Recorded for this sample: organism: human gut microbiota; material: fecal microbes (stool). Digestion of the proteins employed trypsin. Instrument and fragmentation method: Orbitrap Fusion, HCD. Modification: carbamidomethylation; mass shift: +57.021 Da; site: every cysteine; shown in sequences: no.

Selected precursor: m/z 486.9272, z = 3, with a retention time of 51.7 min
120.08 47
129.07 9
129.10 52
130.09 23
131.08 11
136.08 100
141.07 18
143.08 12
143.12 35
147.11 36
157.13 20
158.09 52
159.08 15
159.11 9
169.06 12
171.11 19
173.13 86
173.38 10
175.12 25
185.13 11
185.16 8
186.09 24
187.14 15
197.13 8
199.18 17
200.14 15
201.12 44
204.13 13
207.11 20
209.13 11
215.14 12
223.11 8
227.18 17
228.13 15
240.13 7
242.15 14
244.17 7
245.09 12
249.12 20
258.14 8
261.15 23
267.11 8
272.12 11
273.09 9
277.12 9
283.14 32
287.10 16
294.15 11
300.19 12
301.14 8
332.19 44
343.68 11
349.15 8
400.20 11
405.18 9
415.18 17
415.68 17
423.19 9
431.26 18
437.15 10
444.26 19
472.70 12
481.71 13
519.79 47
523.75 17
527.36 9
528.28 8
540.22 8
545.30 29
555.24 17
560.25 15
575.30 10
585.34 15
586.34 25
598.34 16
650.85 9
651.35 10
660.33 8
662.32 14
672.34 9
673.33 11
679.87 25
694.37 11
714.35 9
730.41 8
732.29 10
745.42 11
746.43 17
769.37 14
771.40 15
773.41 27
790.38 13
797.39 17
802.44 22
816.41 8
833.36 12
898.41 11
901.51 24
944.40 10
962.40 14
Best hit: ASYVHGVTVNVAGGK - almost certain
Mods: none
Theoretical neutral mass: 1457.7627 Da
Bonds covered: 11 of 14
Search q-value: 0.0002
Measured neutral mass: 1457.760 Da
Order taken from the database: Y3-V4, G6-V7, T8-V9
Labelled peaks: {"147.11": "y1+", "204.13": "y2+", "261.15": "y3+", "131.08": "y3++", "332.19": "y4+", "431.26": "y5+", "545.30": "y6+", "745.42": "y8+", "901.51": "y10+", "519.79": "y11++", "650.85": "y13++", "694.37": "y14++", "159.08": "b2+", "714.35": "b7+", "129.10": "y1-H2O+", "130.09": "y1-NH3+", "528.28": "y6-NH3+", "141.07": "b2-H2O+", "797.39": "b8-H2O+", "294.15": "a3+", "228.13": "int VAG", "240.13": "int GVT-H2O", "258.14": "int GVT", "300.19": "int VTV", "400.20": "int YVH", "136.08": "immonium Y", "651.35": "y13++ 13C"}
Likely interfering peptide: NAYFECIHEM(ox)K, charge 3, m/z 486.54; its peaks: b2+ 186.09, b3+ 349.15, y3+ 423.19, y4+ 560.25, y5+ 673.33, y6+ 833.36, y7+ 962.40